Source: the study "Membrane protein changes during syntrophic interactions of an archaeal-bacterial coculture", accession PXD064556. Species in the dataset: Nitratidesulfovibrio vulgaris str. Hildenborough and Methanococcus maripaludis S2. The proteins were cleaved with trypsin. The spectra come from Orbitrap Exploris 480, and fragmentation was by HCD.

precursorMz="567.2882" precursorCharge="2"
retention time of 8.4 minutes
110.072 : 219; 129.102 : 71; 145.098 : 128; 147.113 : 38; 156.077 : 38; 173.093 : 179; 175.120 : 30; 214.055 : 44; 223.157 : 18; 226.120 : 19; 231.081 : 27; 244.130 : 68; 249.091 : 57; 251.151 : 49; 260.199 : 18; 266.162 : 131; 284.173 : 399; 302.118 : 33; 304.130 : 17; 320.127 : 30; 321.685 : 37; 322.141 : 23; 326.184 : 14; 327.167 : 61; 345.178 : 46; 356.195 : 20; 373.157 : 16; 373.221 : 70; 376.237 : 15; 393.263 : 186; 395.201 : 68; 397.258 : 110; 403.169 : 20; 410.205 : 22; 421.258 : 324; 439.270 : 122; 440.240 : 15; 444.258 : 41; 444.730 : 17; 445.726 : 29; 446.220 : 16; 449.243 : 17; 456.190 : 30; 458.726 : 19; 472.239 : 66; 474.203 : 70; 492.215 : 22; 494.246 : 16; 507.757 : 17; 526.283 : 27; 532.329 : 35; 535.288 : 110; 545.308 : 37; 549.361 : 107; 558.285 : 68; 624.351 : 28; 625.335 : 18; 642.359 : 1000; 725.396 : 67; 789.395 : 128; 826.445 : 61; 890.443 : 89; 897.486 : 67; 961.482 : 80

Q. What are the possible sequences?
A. {"TAATM[Oxidation]PTAPTR": 0.99}

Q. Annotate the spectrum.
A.
175.120,y1
373.221,y3
444.258,y4
545.308,y5
642.359,y6
321.685,y6²⁺
789.395,y7
395.201,y7²⁺
890.443,y8
445.726,y8²⁺
961.482,y9
173.093,b2
244.130,b3
345.178,b4
492.215,b5
356.195,y3-NH3
624.351,y6-H2O
625.335,y6-NH3
725.396,y7-CH4SO
826.445,y8-CH4SO
897.486,y9-CH4SO
472.239,y9-H2O²⁺
507.757,y10-H2O²⁺
226.120,b3-H2O
327.167,b4-H2O
474.203,b5-H2O
145.098,a2
535.288,p-CH4SO²⁺
558.285,p-H2O²⁺
231.081,int TM[Oxidation]-H2O
249.091,int TM[Oxidation]
302.118,int ATM[Oxidation]-H2O
320.127,int ATM[Oxidation]

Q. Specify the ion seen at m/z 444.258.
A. At m/z 444.258: y4, corresponding to the last 4 residues (APTR), charge 1+.

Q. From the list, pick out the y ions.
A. y1, y3, y4, y5, y6, y7, y8 and y9.

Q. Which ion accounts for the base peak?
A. mz=642.359; ion=y6; description=the last 6 residues (PTAPTR), charge 1+

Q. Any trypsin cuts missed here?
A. Zero.